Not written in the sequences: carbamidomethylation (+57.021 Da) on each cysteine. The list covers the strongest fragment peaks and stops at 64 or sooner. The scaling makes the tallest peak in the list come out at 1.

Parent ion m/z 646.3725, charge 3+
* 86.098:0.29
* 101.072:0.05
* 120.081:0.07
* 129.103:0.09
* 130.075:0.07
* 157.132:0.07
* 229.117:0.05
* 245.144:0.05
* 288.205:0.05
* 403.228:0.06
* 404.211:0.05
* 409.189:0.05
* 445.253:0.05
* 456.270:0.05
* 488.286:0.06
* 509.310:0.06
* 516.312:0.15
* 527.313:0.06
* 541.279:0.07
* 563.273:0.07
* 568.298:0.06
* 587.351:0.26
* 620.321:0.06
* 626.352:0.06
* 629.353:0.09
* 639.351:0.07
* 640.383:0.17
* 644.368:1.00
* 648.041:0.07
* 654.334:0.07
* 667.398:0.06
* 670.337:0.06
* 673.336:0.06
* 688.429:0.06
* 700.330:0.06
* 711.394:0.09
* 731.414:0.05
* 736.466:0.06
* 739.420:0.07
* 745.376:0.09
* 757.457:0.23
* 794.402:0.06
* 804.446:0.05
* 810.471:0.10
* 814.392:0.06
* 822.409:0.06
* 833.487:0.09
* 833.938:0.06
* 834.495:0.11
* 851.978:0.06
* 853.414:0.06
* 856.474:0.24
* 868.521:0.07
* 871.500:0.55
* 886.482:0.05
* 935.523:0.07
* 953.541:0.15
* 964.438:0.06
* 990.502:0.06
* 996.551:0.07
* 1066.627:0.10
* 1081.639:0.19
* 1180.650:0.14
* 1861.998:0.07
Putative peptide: IALAGTLTDPLNLGALDLR
Est. probability: 0.99
Modifications: none
Elemental formula: C86H149N23O27
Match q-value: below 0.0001
Observed mass: 1936.096 Da
Residues whose order the peaks leave open: I1-T6, L7-D9, L18-R19
Interpreted peaks: imm(L/I) at 86.10; a2 at 157.13; int. LD at 229.12; y2 at 288.21; y3 at 403.23; b6-H2O at 509.31; y4 at 516.31; b6 at 527.31; y5 at 587.35; y6-H2O at 626.35; precursor-H2O 3+ at 640.38; y6 at 644.37; y7 at 757.46; b9 at 856.47; y8 at 871.50; b10-H2O at 935.52; b10 at 953.54; b11 at 1066.63; y10 at 1081.64; b12 at 1180.65

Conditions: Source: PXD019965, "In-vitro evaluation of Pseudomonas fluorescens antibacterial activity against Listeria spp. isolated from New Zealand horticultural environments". Sample species: Pseudomonas fluorescens. Sample conditions: material: cells; medium: BHI broth; time: 24 h growth; extract: whole-cell lysate, tryptic digest. Proteins were proteolysed with trypsin. Data acquired on TripleTOF 6600.